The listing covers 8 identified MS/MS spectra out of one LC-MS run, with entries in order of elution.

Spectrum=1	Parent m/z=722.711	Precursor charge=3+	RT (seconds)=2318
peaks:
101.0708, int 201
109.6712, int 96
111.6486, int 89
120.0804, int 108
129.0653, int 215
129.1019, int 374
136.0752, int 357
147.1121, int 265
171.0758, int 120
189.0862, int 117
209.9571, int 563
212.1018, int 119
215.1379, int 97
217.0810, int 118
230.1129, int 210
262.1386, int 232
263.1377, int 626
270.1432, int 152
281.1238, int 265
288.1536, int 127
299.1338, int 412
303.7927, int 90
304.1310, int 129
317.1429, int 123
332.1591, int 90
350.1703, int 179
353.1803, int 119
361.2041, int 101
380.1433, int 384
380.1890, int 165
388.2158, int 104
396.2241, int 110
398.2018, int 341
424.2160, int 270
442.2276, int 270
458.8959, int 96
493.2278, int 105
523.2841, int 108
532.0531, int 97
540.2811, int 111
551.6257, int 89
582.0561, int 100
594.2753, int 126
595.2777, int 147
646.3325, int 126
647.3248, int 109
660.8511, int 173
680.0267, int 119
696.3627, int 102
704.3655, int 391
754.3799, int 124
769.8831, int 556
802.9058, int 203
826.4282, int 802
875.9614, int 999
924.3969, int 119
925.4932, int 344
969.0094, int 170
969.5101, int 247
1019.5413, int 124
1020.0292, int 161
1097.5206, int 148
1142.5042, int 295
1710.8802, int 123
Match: GATSVVLMSHLGRPDGQVVDK
Estimated confidence: 90%
Close rivals: nothing close
Share of listed intensity explained: 54%
Neutral mass: 2165.111 Da
Assignments: 147.11 [y1]; 262.14 [y2]; 361.20 [y3]; 660.85 [y12^2]; 704.37 [y13^2]; 769.88 [y14^2]; 826.43 [y15^2]; 875.96 [y16^2]; 925.49 [y17^2]; 969.01 [y18^2]; 1019.54 [y19^2]; 680.03 [y19^3]; 129.07 [b2]; 230.11 [b3]; 317.14 [b4]; 129.10 [y1-H2O]; 212.10 [b3-H2O]; 299.13 [b4-H2O]; 398.20 [b5-H2O]; 101.07 [a2]; 171.08 [int. TS-H2O]; 189.09 [int. TS]; 270.14 [int. TSV-H2O]; 288.15 [int. TSV]; 332.16 [int. LMS]; 442.23 [int. QVVD]; 969.51 [y18^2+i]

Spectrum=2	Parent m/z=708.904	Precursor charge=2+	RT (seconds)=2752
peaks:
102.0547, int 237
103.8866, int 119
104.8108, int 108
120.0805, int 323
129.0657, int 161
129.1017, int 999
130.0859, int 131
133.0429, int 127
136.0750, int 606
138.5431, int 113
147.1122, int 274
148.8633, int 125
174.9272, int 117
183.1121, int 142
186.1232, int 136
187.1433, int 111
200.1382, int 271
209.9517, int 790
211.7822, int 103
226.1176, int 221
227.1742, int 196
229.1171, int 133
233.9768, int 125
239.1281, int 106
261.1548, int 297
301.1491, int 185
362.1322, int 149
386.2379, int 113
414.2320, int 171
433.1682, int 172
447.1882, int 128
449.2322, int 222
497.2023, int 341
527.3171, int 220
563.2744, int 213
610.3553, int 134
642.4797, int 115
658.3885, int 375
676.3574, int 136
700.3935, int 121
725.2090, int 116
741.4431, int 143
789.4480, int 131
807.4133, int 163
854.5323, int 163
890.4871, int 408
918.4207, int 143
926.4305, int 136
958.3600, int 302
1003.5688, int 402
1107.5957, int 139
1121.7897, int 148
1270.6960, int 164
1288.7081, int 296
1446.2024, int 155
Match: KGDILTLLNSTNK
Estimated confidence: 99%
Close rivals: nothing close
Share of listed intensity explained: 43%
Neutral mass: 1415.793 Da
Assignments: 147.11 [y1]; 261.15 [y2]; 449.23 [y4]; 563.27 [y5]; 676.36 [y6]; 789.45 [y7]; 890.49 [y8]; 1003.57 [y9]; 1288.71 [y12]; 186.12 [b2]; 301.15 [b3]; 414.23 [b4]; 527.32 [b5]; 741.44 [b7]; 854.53 [b8]; 1270.70 [b12]; 129.10 [y1-H2O]; 130.09 [y1-NH3]; 610.36 [b6-H2O]; 386.24 [a4]; 700.39 [parent-NH3^2]

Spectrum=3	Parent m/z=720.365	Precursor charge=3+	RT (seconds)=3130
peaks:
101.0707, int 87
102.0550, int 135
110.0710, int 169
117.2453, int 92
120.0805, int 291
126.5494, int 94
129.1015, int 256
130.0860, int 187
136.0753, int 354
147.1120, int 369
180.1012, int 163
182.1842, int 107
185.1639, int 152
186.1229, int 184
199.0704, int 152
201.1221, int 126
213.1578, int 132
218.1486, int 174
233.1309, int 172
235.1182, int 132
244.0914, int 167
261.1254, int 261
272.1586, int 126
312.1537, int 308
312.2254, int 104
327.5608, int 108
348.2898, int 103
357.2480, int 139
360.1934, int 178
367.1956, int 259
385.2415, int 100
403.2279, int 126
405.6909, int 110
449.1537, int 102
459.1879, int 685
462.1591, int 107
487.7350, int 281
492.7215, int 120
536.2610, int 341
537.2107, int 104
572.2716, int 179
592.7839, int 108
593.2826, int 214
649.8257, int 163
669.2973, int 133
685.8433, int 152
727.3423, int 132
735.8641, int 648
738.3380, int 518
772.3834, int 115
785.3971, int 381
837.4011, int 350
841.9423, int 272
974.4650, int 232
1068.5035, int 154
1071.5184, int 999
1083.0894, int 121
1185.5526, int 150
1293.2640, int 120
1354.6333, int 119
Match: ESLM[Oxidation]LVTALNPHVGYDNAAK
Estimated confidence: 99%
Close rivals: nothing close
Share of listed intensity explained: 73%
Neutral mass: 2158.073 Da
Assignments: 147.11 [y1]; 218.15 [y2]; 403.23 [y4]; 738.34 [y7]; 837.40 [y8]; 974.47 [y9]; 487.74 [y9^2]; 1071.52 [y10]; 536.26 [y10^2]; 1185.55 [y11]; 593.28 [y11^2]; 649.83 [y12^2]; 735.86 [y14^2]; 785.40 [y15^2]; 841.94 [y16^2]; 129.10 [y1-H2O]; 130.09 [y1-NH3]; 201.12 [y2-NH3]; 272.16 [y3-NH3]; 199.07 [b2-H2O]; 312.15 [b3-H2O]; 459.19 [b4-H2O]; 572.27 [b5-H2O]; 772.38 [b7-H2O]; 102.06 [a1]; 185.16 [int. LV-CO]; 213.16 [int. LV]; 233.13 [int. LM[Oxidation]-CO]; 235.12 [int. PH]; 261.13 [int. LM[Oxidation]]; 360.19 [int. M[Oxidation]LV]; 385.24 [int. LVTA]; 669.30 [int. PHVGYD]; 110.07 [imm(H)]; 136.08 [imm(Y)]

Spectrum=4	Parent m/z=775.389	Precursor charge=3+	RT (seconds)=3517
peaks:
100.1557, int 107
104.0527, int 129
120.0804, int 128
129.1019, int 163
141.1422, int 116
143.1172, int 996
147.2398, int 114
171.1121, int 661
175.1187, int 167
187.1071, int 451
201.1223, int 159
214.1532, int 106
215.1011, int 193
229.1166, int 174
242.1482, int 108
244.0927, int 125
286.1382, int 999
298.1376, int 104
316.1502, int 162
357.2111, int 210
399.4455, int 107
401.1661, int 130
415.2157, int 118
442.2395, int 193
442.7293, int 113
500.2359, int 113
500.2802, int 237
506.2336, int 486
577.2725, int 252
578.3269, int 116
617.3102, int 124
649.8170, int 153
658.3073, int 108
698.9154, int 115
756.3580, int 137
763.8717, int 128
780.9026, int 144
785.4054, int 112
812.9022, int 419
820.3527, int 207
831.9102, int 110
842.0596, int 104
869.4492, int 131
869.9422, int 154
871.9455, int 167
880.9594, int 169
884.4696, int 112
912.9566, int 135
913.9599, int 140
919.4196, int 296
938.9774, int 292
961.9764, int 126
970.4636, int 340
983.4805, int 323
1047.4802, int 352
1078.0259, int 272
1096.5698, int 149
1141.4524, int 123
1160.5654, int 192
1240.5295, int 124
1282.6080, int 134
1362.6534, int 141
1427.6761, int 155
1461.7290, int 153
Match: GLDVDSLVVEHIQVNEAPSM[Oxidation]R
Estimated confidence: 99%
Close rivals: nothing close
Share of listed intensity explained: 68%
Neutral mass: 2323.145 Da
Assignments: 175.12 [y1]; 506.23 [y4]; 577.27 [y5]; 820.35 [y7]; 919.42 [y8]; 1047.48 [y9]; 1160.57 [y10]; 812.90 [y14^2]; 869.45 [y15^2]; 912.96 [y16^2]; 970.46 [y17^2]; 171.11 [b2]; 286.14 [b3]; 500.24 [b5]; 442.24 [y4-CH4SO]; 756.36 [y7-CH4SO]; 983.48 [y9-CH4SO]; 1096.57 [y10-CH4SO]; 1461.73 [y13-CH4SO]; 780.90 [y14-CH4SO^2]; 880.96 [y16-CH4SO^2]; 961.98 [y17-NH3^2]; 143.12 [a2]; 187.11 [int. DV-CO]; 201.12 [int. SL]; 214.15 [int. IQ-CO]; 215.10 [int. DV]; 229.12 [int. LD]; 242.15 [int. IQ]; 244.09 [int. NE]; 298.14 [int. EAP]; 316.15 [int. DSL]; 415.22 [int. VDSL]; 104.05 [imm(M)]

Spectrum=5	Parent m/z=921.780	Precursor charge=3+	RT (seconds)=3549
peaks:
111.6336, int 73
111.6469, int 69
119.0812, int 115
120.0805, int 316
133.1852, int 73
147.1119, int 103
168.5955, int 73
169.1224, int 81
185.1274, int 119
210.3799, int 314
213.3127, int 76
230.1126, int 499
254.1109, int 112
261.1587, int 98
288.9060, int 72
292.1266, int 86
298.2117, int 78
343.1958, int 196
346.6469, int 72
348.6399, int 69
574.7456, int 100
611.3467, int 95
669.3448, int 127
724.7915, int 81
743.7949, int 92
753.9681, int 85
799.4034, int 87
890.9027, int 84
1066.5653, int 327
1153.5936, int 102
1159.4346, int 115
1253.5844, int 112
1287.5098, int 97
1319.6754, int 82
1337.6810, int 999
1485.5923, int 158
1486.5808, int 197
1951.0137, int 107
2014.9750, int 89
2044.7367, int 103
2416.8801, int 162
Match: TQLYDENTNSFLPSSPGIGMHVEVK
Estimated confidence: 90%
Close rivals: nothing close
Share of listed intensity explained: 50%
Neutral mass: 2762.318 Da
Assignments: 147.11 [y1]; 611.35 [y5]; 799.40 [y7]; 1066.57 [y10]; 1153.59 [y11]; 1337.68 [y13]; 669.34 [y13^2]; 230.11 [b2]; 343.20 [b3]; 1319.68 [y13-H2O]; 261.16 [int. FL]; 120.08 [imm(F)]

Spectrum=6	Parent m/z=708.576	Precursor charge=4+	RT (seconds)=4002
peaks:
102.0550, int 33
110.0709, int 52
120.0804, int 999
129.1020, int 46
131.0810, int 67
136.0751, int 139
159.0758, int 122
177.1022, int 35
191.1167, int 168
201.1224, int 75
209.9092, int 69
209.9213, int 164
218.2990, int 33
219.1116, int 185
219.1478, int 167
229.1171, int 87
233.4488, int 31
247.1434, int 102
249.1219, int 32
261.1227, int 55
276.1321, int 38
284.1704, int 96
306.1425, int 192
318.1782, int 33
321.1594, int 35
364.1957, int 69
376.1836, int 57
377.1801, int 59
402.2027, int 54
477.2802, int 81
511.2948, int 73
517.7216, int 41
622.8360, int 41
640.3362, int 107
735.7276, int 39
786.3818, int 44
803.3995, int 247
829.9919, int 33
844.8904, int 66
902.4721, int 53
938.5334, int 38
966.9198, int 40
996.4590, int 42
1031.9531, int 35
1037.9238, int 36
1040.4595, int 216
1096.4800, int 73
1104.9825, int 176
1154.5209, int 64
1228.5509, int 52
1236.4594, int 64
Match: TGFAFVEFEDERDAEDAVYELNHK
Estimated confidence: 99%
Close rivals: nothing close
Share of listed intensity explained: 80%
Neutral mass: 2830.275 Da
Assignments: 284.17 [y2]; 511.29 [y4]; 640.34 [y5]; 803.40 [y6]; 402.20 [y6^2]; 902.47 [y7]; 844.89 [y14^2]; 966.92 [y16^2]; 1040.46 [y17^2]; 1104.98 [y18^2]; 1154.52 [y19^2]; 159.08 [b2]; 306.14 [b3]; 377.18 [b4]; 1096.48 [b19^2]; 129.10 [y1-H2O]; 786.38 [y6-NH3]; 1031.95 [y17-NH3^2]; 131.08 [a2]; 191.12 [int. FA-CO]; 201.12 [int. VE-CO]; 219.11 [int. FA]; 219.15 [int. FV-CO]; 229.12 [int. VE]; 247.14 [int. FV]; 276.13 [int. GFA]; 318.18 [int. AFV]; 376.18 [int. FVE]; 102.06 [imm(E)]; 110.07 [imm(H)]; 120.08 [imm(F)]; 136.08 [imm(Y)]

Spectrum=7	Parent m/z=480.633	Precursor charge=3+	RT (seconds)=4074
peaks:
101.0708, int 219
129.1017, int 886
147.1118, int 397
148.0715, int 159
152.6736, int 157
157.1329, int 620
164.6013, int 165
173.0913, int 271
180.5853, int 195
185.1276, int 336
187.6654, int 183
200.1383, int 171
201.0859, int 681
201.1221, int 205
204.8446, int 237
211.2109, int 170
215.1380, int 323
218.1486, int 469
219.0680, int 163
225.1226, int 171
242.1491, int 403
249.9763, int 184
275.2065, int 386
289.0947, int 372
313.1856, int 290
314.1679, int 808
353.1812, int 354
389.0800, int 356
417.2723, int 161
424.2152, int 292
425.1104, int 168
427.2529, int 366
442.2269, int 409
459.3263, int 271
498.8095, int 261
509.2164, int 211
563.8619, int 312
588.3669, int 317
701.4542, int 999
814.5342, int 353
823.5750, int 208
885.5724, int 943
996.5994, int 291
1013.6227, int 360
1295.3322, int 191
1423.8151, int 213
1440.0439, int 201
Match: IAELQALIEALKK
Estimated confidence: 99%
Close rivals: nothing close
Share of listed intensity explained: 64%
Neutral mass: 1438.877 Da
Assignments: 147.11 [y1]; 275.21 [y2]; 459.33 [y4]; 588.37 [y5]; 701.45 [y6]; 814.53 [y7]; 885.57 [y8]; 1013.62 [y9]; 563.86 [y10^2]; 185.13 [b2]; 314.17 [b3]; 427.25 [b4]; 129.10 [y1-H2O]; 996.60 [y9-NH3]; 498.81 [y9-NH3^2]; 157.13 [a2]; 173.09 [int. AE-CO]; 201.09 [int. AE]; 242.15 [int. LQ]; 313.19 [int. LQA]; 442.23 [int. AELQ]; 101.07 [imm(Q)]

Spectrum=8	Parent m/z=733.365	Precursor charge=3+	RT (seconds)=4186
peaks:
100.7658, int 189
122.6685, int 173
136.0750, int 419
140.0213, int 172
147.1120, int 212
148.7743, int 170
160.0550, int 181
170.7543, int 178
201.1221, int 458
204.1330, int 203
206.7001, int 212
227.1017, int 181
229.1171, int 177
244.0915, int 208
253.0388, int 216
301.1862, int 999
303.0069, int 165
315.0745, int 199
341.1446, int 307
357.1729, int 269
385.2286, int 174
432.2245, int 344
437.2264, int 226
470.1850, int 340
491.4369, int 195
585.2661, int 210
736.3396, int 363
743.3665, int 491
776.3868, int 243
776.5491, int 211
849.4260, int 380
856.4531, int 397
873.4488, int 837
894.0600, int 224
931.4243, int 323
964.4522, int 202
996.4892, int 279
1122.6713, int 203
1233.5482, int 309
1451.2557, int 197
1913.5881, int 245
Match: C[Carbamidomethyl]GLGELLLPENEPGSSIMPGK
Estimated confidence: 90%
Close rivals: nothing close
Share of listed intensity explained: 39%
Neutral mass: 2197.073 Da
Assignments: 147.11 [y1]; 204.13 [y2]; 301.19 [y3]; 432.22 [y4]; 776.39 [y8]; 873.45 [y9]; 437.23 [y9^2]; 743.37 [b7]; 856.45 [b8]; 341.14 [int. PEN]; 470.19 [int. PENE]
Further peaks fit a co-eluting peptide: DLQDFLAC[Carbamidomethyl]C[Carbamidomethyl]VVK, 2+, precursor 734.35. Ions: 229.12 [b2]; 357.17 [b3]; 736.34 [y6]; 849.43 [y7]; 996.49 [y8]

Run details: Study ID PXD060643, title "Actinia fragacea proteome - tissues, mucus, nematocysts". Derived from Actinia fragacea. The sample: extract: SDT buffer protein extract, trypsin digest. Protein digestion was performed with trypsin. The instrument used was Q Exactive HF.